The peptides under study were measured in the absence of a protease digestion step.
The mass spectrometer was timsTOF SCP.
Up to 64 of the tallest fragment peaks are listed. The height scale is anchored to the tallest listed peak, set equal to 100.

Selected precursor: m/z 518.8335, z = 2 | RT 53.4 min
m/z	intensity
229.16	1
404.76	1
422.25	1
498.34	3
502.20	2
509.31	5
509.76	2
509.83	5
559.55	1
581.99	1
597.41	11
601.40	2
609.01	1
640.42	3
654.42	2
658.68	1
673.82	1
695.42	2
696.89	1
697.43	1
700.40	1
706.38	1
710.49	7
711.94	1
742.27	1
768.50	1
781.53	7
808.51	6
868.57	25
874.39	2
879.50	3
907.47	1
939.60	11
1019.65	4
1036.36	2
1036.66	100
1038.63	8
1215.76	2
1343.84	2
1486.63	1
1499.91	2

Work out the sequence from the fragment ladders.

Precursor (2+) at m/z 518.8335: neutral mass 1035.652 Da.

y ions in order from the C-terminus, measured from water plus a proton (19.018):
y2 229.16: +210.14 = possibly L/I + P (order not shown)
y4 498.34: +269.18 = possibly L/I + R (order not shown)
y5 597.41: +99.07 = V
y6 710.49: +113.08 = L/I
y7 781.53: +71.04 = A
y8 868.57: +87.04 = S
y9 939.60: +71.03 = A
MH+ exceeds the last y ion by 97.06, corresponding to P

Here is the b series, read from the N-terminus and starting from a proton (1.007):
b(n) 695.42: +694.41 = a stretch of undetermined residues
b(n) 808.51: +113.09 = L/I
From: last b ion; to: whole peptide (MH+ - H2O); difference: 210.14 = possibly L/I + P (order not shown)

b 695.42 plus y 498.34 differs from the neutral mass plus two protons by 156.09 = R

Combined: PASALVRL{210.14}. These steps give only the mass of each gap. L is written for L/I.

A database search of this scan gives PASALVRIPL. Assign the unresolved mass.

PL weighs 210.137, for the gap of 210.14.
Total: 1035.644 Da calculated, 1035.652 Da from the precursor.

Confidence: very strong
Annotation: y2 = 229.16, y4 = 498.34, y5 = 597.41, y6 = 710.49, y7 = 781.53, y8 = 868.57, y9 = 939.60, b7 = 695.42, b8 = 808.51, b8++ = 404.76, prec-H2O++ = 509.83, prec = 1036.66